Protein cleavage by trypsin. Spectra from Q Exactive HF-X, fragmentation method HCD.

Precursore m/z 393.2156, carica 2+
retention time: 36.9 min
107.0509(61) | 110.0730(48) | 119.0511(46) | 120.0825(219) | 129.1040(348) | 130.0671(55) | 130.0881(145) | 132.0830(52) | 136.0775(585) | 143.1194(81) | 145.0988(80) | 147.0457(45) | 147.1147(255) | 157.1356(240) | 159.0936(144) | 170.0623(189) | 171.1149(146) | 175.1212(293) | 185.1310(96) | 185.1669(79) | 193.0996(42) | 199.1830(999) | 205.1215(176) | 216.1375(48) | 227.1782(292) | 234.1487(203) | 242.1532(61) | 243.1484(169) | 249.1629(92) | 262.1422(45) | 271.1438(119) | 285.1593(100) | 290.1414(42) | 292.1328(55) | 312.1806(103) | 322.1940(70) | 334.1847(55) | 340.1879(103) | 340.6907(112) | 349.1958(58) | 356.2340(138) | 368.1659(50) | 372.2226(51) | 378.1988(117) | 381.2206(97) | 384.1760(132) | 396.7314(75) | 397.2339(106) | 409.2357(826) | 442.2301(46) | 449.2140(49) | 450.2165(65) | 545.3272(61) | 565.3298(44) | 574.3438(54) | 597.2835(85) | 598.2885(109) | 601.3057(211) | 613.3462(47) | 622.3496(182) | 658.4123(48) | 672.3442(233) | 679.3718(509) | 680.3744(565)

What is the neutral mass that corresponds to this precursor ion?
784.417 Da; that is (m/z − 1.00728) times 2.

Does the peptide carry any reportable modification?
No, nothing to report.

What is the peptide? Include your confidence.
LAGYFSK, probability 90%

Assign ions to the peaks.
m/z 136.0775: immonium Y
m/z 129.1040: y1-H2O
m/z 147.1147: y1
m/z 157.1356: a2
m/z 672.3442: y6
m/z 120.0825: immonium F
m/z 601.3057: y5
m/z 234.1487: y2
m/z 130.0881: y1-NH3
m/z 381.2206: y3
m/z 185.1310: b2
m/z 242.1532: b3
m/z 292.1328: internal AGY
m/z 368.1659: internal GYF
m/z 216.1375: y2-H2O

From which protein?
Rqc2 homolog RqcH (rqcH, A0AB35FWZ1, Leuconostoc gelidum), residues 508 to 514; the same sequence is also encoded elsewhere (other genes: 1).

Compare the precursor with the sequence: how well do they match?
Theoretical m/z 393.2132; mass error +6.0 ppm.